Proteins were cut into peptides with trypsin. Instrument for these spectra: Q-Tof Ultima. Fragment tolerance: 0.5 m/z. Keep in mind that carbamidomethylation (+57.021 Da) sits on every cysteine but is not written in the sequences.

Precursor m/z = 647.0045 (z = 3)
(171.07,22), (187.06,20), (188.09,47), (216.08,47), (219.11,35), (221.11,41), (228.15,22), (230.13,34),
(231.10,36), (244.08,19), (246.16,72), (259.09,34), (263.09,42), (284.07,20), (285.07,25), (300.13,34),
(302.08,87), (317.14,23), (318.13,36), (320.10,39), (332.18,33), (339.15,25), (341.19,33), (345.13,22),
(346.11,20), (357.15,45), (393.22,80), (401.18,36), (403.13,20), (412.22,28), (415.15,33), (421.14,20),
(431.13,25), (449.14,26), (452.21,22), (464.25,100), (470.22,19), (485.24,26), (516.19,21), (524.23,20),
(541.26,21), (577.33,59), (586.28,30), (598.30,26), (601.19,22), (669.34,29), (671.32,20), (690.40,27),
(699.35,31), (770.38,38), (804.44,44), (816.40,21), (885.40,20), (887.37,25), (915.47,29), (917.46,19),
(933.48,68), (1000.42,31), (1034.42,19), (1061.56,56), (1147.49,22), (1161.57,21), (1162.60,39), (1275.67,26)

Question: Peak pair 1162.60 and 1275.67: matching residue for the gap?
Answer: The observed gap, 113.07, agrees with the residue mass of leucine or isoleucine (L/I), 113.08.

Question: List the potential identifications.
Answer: NTFDGELTKENLLAFVK
Certainty: confident

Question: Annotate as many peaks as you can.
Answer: y2 (246.16), y3 (393.22), y4 (464.25), y5 (577.33), y6 (690.40), y7 (804.44), y8 (933.48), y9 (1061.56), y10 (1162.60), y11 (1275.67), b2 (216.08), y2-H2O (228.15), y8-H2O (915.47), b3-H2O (345.13), a2 (188.09)

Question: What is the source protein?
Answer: Protein disulfide-isomerase (P4HB, A0A671TNP4), residues 212 to 228.

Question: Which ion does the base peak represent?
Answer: m/z 464.25 is due to y4, that is, the last 4 residues (AFVK), charge 1+.

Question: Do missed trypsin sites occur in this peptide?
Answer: Missed cleavages: 1; C-terminal to K9.